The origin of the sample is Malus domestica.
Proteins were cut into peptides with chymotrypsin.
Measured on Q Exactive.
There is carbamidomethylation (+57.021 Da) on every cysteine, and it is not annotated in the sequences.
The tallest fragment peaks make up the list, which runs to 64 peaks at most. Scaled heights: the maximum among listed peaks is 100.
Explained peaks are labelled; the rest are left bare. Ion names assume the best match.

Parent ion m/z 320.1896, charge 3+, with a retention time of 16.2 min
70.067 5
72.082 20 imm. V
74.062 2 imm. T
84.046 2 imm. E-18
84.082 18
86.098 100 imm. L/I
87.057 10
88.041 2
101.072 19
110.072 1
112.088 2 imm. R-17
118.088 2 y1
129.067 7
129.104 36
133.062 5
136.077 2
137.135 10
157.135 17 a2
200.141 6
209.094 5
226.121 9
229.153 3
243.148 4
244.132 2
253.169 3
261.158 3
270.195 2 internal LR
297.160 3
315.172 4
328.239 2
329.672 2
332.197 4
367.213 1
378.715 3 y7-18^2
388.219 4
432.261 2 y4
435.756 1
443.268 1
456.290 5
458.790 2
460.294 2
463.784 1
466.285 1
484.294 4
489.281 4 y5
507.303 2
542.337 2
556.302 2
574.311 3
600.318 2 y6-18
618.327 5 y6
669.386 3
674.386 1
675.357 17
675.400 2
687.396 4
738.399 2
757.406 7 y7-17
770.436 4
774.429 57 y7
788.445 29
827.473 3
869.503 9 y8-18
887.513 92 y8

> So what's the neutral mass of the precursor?
Take the m/z, subtract 1.00728, multiply what remains by 3, and you get 957.547 Da.

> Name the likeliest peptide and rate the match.
ALREGGRTV [99%]

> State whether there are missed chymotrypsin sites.
1 skipped, after L2.

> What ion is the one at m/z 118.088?
The identity of the m/z 118.088 peak is y1: the last residue (V), charge 1+.

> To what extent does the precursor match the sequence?
The error is +11.9 ppm relative to the theoretical m/z of 320.1858.

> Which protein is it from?
Elongation factor Tu (DVH24_027144, A0A498IQ37), residues 591 to 599; the same sequence is also encoded elsewhere (other genes: 1).